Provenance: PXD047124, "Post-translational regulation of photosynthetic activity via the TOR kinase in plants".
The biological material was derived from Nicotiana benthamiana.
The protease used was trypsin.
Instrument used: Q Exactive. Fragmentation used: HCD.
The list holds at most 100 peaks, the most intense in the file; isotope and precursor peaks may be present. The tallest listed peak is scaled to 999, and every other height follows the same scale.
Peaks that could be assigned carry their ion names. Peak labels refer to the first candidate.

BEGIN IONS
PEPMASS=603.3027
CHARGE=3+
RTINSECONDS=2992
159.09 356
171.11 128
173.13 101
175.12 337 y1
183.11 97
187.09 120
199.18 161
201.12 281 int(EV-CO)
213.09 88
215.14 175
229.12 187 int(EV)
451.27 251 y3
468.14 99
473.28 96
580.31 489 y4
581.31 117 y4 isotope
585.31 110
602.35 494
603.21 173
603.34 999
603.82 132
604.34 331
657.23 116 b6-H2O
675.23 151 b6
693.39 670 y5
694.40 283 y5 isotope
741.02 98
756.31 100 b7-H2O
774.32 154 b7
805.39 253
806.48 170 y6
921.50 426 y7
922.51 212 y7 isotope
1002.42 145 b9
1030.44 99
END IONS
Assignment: EEADTEVLDILELYR
Match confidence: very high, 99%
Close rivals: none
Chemical formula: C79H126N18O30
Matched intensity: 50%
Cleavages seen: 8 of 14
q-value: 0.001
Measured neutral mass: 1806.886 Da
Order not fixed by the main ion series: E1-E6, L13-Y14